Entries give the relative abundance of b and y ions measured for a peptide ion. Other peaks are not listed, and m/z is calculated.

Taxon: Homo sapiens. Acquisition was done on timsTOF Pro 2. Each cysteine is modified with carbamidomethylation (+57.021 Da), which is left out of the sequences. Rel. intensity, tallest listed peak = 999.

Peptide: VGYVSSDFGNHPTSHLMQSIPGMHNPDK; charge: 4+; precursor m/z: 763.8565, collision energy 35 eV
320.160 999 b3
359.193 291 y3
419.229 242 b4
448.208 601 y8++
473.235 262 y4
506.261 349 b5
610.294 262 y5
677.816 388 y12++
708.320 514 b7
724.826 398 b14++
734.358 534 y13++
741.335 349 y6
793.355 553 b15++
802.887 388 y14++
855.388 534 b8
895.409 727 y8
912.410 485 b9
915.417 252 b17++
945.453 456 y17++
979.447 427 b18++
1013.983 252 y18++
1022.963 204 b19++
1071.004 223 y19++
1095.525 349 y10
1223.584 562 y11

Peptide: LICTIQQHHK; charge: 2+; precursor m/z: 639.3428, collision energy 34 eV
227.175 936 b2
284.172 761 y2
387.206 714 b3
421.231 396 y3
488.254 666 b4
549.289 365 y4
677.348 619 y5
729.396 634 b6
790.432 999 y6
857.455 428 b7
891.480 602 y7
994.514 602 b8
1051.510 476 y8
1131.573 349 b9
1164.594 174 y9

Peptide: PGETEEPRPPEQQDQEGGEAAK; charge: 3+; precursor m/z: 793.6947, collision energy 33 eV
284.124 441 b3
514.214 325 b5
516.733 407 y10++
532.273 139 y6
643.257 290 b6
742.337 743 y14++
789.374 279 y8
795.855 244 b14++
859.884 616 b15++
868.914 999 y16++
896.411 290 b8
997.956 511 y18++
1081.467 139 b20++
1113.001 523 y20++
1116.986 279 b21++
1141.512 720 y21++

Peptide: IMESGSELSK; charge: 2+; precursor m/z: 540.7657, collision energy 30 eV
245.132 270 b2
347.229 337 y3
374.174 309 b3
476.271 270 y4
563.304 146 y5
620.325 522 y6
707.357 505 y7
734.303 157 b7
836.400 999 y8
967.440 146 y9

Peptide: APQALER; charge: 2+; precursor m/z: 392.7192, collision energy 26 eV
304.162 273 y2
417.246 368 y3
488.283 961 y4
616.341 999 y5
713.394 434 y6

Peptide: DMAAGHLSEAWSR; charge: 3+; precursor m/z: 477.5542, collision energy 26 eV
424.717 749 y7++
448.230 305 y3
493.246 361 y8++
519.267 541 y4
521.757 624 y9++
557.275 971 y10++
592.794 999 y11++
648.310 541 y5
735.342 708 y6
848.426 555 y7
1042.506 305 y9

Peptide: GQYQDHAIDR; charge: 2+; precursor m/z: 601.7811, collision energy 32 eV
290.146 439 y2
349.151 409 b3
403.230 696 y3
474.267 726 y4
611.326 999 y5
726.353 802 y6
729.295 787 b6
800.332 151 b7
854.411 878 y7
1017.475 590 y8
1028.443 424 b9

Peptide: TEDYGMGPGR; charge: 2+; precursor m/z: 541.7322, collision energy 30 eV
231.098 504 b2
232.140 403 y2
329.193 201 y3
346.124 655 b3
386.215 554 y4
509.188 210 b4
517.255 201 y5
566.209 470 b5
574.277 848 y6
737.340 999 y7
852.367 739 y8
981.409 579 y9

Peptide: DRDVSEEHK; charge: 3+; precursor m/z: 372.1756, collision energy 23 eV
271.632 232 y4++
272.135 146 b2
284.172 76 y2
315.148 270 y5++
387.162 999 b3
413.214 118 y3
484.707 278 b8++
486.231 250 b4
542.257 139 y4
573.263 146 b5
629.289 392 y5
702.305 80 b6
831.348 73 b7

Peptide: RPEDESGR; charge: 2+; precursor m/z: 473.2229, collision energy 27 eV
319.172 649 y3
383.204 519 b3
448.215 470 y4
498.231 999 b4
563.242 310 y5
627.273 779 b5
692.285 230 y6
714.305 410 b6
771.327 130 b7
789.337 440 y7

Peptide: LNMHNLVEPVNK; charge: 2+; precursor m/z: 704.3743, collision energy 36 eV
228.134 323 b2
261.156 596 y2
359.175 141 b3
360.224 207 y3
457.277 999 y4
496.234 197 b4
586.320 363 y5
610.277 343 b5
685.388 257 y6
723.361 550 b6
798.472 131 y7
822.429 121 b7
912.515 126 y8
951.472 151 b8
1049.574 50 y9
1180.614 50 y10